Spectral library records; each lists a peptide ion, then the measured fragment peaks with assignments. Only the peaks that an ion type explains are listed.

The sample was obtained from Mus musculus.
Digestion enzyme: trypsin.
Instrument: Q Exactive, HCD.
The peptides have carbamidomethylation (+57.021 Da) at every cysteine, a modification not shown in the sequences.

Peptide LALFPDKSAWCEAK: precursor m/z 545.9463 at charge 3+
102.055; 23 immonium E / 120.081; 92 immonium F / 129.102; 85 y1-H2O / 130.086; 13 y1-NH3 / 147.113; 36 y1 /
157.134; 59 a2 / 159.093; 6 immonium W / 185.128; 79 b2 / 218.150; 12 y2 / 298.212; 12 b3 /
341.182; 13 int PDK / 596.276; 100 y10^2+ / 669.811; 32 y11^2+ / 726.351; 8 y12^2+ / 1094.493; 9 y9 /
1191.548; 10 y10
Chance of being right: 99%

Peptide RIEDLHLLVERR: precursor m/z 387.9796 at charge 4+
102.055; 4 immonium E / 110.072; 82 immonium H / 112.087; 9 immonium R-NH3 / 157.109; 4 y1-H2O / 158.093; 1 y1-NH3 /
166.114; 16 y2^2+ / 175.119; 22 y1 / 185.165; 1 int LV-CO / 199.180; 8 int LL-CO / 213.160; 1 int LV /
223.155; 12 int LH-CO / 227.176; 5 int LL / 242.197; 3 a2 / 251.151; 21 int LH / 270.192; 5 b2 /
280.169; 2 y4^2+ / 308.191; 61 y7^3+ / 314.194; 2 y2-NH3 / 331.221; 6 y2 / 336.711; 24 y5^2+ /
345.886; 42 y8^3+ / 364.234; 3 int LHL / 371.239; 1 a3 / 382.210; 3 b3-NH3 / 382.705; 8 b6^2+ /
383.477; 5 prec-H2O^4+ / 383.730; 5 prec-H2O^4+ M+1 / 393.253; 91 y6^2+ / 399.236; 9 b3 / 439.246; 6 b7^2+ /
443.237; 4 y3-NH3 / 453.269; 4 y7-NH3^2+ / 460.260; 1 y3 / 461.782; 44 y7^2+ / 464.940; 1 y11^3+ /
497.234; 7 b4-NH3 / 514.262; 100 b4 / 518.321; 1 y8^2+ / 542.304; 6 y4-NH3 / 559.332; 2 y4 /
627.346; 23 b5 / 640.360; 1 y10^2+ / 655.385; 4 y5-NH3 / 672.414; 3 y5 / 764.401; 3 b6 /
768.471; 1 y6-NH3
Chance of being right: 99%